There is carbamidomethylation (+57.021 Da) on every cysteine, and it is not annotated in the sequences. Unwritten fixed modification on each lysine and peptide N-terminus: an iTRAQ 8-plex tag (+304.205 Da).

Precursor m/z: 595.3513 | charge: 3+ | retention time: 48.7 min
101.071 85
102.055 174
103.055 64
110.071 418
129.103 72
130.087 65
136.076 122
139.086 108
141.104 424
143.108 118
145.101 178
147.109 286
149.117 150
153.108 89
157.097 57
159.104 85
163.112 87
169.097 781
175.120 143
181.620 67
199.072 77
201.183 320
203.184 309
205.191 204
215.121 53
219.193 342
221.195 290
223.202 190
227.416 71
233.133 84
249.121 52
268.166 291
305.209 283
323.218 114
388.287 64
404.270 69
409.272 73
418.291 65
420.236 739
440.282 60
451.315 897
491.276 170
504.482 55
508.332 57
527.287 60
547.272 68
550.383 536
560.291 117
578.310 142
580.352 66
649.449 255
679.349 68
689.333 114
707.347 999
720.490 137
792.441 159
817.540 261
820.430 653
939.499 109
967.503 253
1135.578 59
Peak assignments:
y1: 451.315
y2: 550.383
y3: 649.449
y4: 720.490
y5: 817.540
y5^2: 409.272
b1: 420.236
b2: 491.276
b3: 578.310
b4: 707.347
b5: 820.430
b6: 967.503
b8: 1135.578
b3-H2O: 560.291
b4-H2O: 689.333
a4: 679.349
a5: 792.441
a6: 939.499
PA internal: 169.097
PAV internal: 268.166
Imm-E: 102.055
tag ion: 305.209
First choice: N(+0.98)ASELFPAVVK
Estimated probability: 99%
Mods: deamidation on N1; Calculated mass: 1783.0341 Da; Protein's organism: Capra hircus; Observed mass: 1783.032 Da

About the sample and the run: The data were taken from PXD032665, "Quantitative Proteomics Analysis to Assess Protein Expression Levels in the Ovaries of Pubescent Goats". Sample from Capra hircus. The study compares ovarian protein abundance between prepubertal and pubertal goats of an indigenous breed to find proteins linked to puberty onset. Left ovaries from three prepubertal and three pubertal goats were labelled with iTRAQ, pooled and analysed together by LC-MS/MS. The protein sample was treated with trypsin for digestion. The instrument was Q Exactive HF.